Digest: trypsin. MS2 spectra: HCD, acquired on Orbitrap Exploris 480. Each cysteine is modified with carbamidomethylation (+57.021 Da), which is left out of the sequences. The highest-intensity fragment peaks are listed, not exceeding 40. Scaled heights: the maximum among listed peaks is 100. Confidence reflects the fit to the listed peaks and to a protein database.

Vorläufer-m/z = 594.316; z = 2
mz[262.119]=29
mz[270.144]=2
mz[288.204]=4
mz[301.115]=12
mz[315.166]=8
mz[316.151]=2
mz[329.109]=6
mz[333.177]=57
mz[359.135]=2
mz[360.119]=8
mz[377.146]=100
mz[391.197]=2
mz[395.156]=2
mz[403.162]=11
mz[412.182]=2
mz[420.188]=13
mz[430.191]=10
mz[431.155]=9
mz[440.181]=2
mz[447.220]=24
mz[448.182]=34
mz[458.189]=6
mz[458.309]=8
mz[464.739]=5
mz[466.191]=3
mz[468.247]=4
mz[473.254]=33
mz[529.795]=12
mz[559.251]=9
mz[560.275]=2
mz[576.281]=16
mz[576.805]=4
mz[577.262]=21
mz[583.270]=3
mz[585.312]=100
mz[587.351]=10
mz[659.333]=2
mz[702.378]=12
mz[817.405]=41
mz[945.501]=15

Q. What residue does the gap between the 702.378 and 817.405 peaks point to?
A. The gap equals 115.027 and corresponds to aspartate (D), which has a residue mass of 115.027.

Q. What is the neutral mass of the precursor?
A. 1186.617 Da, the result of (m/z minus 1.00728) times 2.

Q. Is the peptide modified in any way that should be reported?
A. No reportable modification.

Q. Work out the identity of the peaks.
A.
y(2)+ 288.204
y(4)+ 458.309
y(8)-NH3++ 464.739
b(4)-H2O+ 468.247
y(8)++ 473.254
y(9)++ 529.795
b(5)-H2O+ 583.270
prec-H2O++ 585.312
y(5)+ 587.351
y(6)+ 702.378
y(7)+ 817.405
y(8)+ 945.501

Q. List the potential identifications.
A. {"ELKDDEGILR": "99%"}

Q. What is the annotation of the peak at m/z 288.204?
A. The annotation at m/z 288.204 is y(2)+, which stands for the last 2 residues (LR), charge 1+.

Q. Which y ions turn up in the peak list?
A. y2, y4, y5, y6, y7, y8 and y9.